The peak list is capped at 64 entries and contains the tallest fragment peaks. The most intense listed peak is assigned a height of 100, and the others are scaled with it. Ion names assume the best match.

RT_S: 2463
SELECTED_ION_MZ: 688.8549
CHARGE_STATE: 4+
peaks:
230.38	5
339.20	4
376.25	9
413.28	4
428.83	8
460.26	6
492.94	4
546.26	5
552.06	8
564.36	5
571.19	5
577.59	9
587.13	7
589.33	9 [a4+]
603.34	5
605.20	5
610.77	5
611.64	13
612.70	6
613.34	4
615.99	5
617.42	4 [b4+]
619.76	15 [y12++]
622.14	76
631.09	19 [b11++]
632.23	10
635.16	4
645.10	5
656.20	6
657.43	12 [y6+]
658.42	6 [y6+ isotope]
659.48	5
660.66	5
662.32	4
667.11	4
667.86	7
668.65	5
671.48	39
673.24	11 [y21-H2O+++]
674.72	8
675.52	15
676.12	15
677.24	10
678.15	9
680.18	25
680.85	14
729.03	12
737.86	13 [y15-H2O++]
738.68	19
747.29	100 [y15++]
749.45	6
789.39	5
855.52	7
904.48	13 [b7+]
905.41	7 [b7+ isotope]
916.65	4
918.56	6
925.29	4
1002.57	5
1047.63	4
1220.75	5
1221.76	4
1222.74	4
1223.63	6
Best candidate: (tmt)-AQTSTDAPTSAPSAPPSTPTPSAGK(ac)R
Estimated confidence: 60%
Could also be: none close

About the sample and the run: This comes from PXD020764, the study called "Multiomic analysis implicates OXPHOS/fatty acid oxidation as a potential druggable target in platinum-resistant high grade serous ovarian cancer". The sample was obtained from Homo sapiens. Proteins were subjected to digestion with trypsin. Recorded with CID fragmentation (instrument: Orbitrap Fusion). MS2 resolution: low (0.5 m/z tolerance).